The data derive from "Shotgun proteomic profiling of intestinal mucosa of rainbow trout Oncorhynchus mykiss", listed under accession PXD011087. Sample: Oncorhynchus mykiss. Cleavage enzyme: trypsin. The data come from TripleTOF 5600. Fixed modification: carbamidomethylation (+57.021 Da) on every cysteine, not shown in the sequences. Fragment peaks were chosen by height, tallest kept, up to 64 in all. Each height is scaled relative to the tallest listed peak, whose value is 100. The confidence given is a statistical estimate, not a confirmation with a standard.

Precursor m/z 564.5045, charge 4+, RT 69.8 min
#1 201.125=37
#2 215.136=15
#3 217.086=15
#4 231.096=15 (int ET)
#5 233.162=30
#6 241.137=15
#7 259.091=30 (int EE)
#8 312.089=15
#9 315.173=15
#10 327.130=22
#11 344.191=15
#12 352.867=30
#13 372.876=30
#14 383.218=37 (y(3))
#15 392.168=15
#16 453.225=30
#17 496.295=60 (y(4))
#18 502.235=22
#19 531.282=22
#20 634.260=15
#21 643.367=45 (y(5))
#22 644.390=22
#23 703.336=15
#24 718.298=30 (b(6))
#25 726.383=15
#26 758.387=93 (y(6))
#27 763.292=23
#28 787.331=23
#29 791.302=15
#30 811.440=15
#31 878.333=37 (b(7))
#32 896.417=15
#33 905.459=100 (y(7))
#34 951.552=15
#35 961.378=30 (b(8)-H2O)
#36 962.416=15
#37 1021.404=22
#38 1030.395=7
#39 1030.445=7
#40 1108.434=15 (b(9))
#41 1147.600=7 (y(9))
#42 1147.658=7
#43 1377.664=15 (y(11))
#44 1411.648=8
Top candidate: SETREDCTEELFDFLHAR - 90%
Theoretical neutral mass: 2253.9961 Da
Precursor mass error: -3.2 ppm
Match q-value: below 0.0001
Source protein: Cytochrome b-c1 complex subunit 6 (UCRH, C1BHM7)
Species: Oncorhynchus mykiss
Order taken from the database: S1-D6, T8-E9, E10-L11, H16-R18